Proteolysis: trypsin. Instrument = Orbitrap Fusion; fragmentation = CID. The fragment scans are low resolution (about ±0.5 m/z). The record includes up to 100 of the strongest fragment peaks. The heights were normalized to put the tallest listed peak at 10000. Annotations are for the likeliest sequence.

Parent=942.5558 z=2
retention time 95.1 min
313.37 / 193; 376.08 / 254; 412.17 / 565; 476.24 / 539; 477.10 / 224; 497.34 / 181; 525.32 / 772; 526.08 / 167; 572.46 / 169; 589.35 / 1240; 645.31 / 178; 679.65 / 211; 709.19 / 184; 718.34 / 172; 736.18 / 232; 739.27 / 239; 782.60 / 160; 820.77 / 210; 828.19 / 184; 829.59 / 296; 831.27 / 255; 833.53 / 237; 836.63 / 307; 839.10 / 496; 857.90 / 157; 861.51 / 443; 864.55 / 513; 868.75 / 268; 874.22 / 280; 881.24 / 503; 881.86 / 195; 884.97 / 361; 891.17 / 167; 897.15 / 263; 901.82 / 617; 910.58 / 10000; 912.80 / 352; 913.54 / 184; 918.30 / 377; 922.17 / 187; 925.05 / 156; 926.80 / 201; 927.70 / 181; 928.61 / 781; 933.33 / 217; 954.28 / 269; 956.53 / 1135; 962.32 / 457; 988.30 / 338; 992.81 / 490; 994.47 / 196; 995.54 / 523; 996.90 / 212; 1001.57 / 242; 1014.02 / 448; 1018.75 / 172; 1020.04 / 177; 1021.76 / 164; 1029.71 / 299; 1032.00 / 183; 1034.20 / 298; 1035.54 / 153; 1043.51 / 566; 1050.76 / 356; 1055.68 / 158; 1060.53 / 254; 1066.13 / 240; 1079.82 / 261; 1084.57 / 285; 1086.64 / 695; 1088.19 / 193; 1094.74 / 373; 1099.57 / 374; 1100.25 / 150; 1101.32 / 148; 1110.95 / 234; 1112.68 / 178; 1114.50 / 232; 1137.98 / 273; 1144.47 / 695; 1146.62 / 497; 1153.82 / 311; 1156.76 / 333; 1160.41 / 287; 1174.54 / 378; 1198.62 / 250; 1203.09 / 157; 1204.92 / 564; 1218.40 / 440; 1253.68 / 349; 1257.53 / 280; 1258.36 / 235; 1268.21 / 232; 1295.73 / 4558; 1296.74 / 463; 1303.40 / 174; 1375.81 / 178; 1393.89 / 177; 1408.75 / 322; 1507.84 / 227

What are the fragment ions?
476.24 [b2], 477.10 [b2 M+1], 589.35 [b3], 910.58 [b6-H2O], 928.61 [b6], 956.53 [y7], 1084.57 [y8], 1198.62 [y9], 1295.73 [y10], 1296.74 [y10 M+1], 1408.75 [y11], 1507.84 [y12]

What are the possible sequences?
(tmt)-M(ox)VIPNQPPLTATK(tmt), probability 99%

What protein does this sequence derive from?
Lipoma-preferred partner (LPP, Q93052), residues 164 to 176.

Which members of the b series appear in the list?
b2, b3 and b6.

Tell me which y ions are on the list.
y7, y8, y9, y10, y11 and y12.

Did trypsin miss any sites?
Zero missed sites.